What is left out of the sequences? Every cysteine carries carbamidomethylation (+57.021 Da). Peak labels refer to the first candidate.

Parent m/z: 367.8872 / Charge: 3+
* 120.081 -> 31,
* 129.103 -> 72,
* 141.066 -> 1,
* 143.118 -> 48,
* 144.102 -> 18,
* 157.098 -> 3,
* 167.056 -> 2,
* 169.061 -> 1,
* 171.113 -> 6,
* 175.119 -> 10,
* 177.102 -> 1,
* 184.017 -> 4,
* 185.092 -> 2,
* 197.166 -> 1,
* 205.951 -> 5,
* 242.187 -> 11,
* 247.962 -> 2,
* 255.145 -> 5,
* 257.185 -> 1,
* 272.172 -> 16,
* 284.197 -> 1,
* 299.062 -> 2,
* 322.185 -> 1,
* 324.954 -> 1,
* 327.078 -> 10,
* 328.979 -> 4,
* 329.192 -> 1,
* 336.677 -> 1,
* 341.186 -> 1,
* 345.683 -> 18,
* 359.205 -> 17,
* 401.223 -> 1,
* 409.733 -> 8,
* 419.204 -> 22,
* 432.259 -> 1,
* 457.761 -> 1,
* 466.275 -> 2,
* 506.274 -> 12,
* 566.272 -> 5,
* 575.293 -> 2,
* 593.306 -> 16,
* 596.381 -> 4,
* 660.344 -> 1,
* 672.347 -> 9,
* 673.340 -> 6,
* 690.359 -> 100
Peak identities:
120.081 → Imm-F
143.118 → a2
157.098 → internal PS-CO
171.113 → b2
175.119 → y1
185.092 → internal PS
242.187 → internal LK
255.145 → y2-NH3
272.172 → y2
284.197 → b3
336.677 → y6-H2O²⁺
345.683 → y6²⁺
359.205 → y3
409.733 → y7²⁺
457.761 → y8-NH3²⁺
466.275 → y8²⁺
506.274 → y4
575.293 → y5-H2O
593.306 → y5
596.381 → b6
672.347 → y6-H2O
690.359 → y6
Leading candidate: GLLKPSFSPR [firm]
Molecular formula: C51H84N14O13
Calculated mass: 1100.6342 Da
Share of listed intensity explained: 66%
Backbone bonds with an ion: 8 of 9
From protein: Serpin A12 (SERPINA12, Q8IW75)
Species: Homo sapiens

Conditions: Organism: Homo sapiens. Protein cleavage by trypsin. The fragments were produced by HCD.